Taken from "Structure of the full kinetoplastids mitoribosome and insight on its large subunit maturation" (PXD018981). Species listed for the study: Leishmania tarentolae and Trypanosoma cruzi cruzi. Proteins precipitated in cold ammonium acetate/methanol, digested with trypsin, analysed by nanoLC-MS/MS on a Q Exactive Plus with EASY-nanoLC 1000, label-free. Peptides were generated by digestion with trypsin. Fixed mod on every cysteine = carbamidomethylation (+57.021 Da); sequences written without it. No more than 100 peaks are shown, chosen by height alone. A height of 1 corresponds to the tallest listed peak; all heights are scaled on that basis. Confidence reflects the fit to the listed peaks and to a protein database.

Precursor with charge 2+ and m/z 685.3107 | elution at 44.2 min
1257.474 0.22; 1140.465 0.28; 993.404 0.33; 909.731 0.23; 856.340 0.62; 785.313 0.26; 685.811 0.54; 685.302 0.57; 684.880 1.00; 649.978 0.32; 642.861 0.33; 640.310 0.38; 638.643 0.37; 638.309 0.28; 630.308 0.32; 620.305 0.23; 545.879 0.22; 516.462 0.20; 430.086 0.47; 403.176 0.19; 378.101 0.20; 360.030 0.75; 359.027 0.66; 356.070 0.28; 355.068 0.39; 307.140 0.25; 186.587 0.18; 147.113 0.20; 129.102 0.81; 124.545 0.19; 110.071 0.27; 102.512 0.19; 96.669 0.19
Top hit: TKFHAGCNFCK (99%)
Mods: only the fixed ones
Calculated mass: 1368.6067 Da
Precursor error: +0.1 ppm
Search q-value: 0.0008
Precursor neutral mass: 1368.607 Da
What each peak is: y1 +K (147.113); y2 +C (307.140); y6 (785.313); y7 +A (856.340); y8 +H (993.404); y9 +F (1140.465); y1-H2O (129.102); immonium H (110.071)